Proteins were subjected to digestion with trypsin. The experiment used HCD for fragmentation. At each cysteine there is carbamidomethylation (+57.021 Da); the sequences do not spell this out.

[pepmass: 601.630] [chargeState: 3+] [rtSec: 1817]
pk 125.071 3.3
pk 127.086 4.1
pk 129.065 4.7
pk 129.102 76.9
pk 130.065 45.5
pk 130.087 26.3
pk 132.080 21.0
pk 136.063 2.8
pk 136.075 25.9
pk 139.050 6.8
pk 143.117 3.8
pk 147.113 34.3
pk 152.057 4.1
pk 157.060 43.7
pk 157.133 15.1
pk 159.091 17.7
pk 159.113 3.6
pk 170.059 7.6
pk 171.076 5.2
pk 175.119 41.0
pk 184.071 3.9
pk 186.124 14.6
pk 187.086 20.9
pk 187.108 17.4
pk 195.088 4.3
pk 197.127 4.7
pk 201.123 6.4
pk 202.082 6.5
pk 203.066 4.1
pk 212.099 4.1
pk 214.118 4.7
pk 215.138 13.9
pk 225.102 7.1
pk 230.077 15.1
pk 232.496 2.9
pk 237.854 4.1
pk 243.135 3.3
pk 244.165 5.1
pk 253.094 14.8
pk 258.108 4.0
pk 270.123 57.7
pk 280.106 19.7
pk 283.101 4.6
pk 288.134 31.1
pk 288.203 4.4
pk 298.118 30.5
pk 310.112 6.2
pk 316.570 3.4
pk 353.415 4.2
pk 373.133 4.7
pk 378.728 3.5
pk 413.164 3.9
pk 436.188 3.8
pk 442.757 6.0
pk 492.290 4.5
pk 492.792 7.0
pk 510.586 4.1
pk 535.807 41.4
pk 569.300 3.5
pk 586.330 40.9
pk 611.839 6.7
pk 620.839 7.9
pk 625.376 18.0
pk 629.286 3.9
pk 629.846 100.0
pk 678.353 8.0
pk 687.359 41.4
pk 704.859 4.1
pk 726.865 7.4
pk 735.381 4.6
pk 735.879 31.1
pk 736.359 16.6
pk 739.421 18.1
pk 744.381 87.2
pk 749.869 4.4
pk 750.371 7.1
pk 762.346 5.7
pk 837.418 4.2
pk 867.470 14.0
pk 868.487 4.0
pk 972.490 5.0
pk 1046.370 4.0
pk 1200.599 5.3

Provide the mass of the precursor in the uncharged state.
By the relation M = (m/z − 1.00728) × 3, M is 1801.868 Da.

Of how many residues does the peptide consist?
Length: 15 residues.

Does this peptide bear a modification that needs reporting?
No, nothing to report.

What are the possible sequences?
EWNDSTSVQNPTRLR (confidence 99%)

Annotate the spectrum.
159.09 imm. W | 159.11 SV-CO internal | 175.12 y1 | 187.11 SV internal | 202.08 ND-CO internal | 203.07 DS internal | 230.08 ND internal | 288.13 a2 | 288.20 y2 | 298.12 b2-H2O | 378.73 y6++ | 442.76 y7++ | 492.29 y8++ | 535.81 y9++ | 586.33 y10++ | 620.84 y11-H2O++ | 625.38 y5-NH3 | 629.85 y11++ | 678.35 y12-H2O++ | 687.36 y12++ | 735.38 y13-H2O++ | 739.42 y6-NH3 | 744.38 y13++ | 837.42 y14++

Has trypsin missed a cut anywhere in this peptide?
The chain stayed uncut after R13, which makes 1.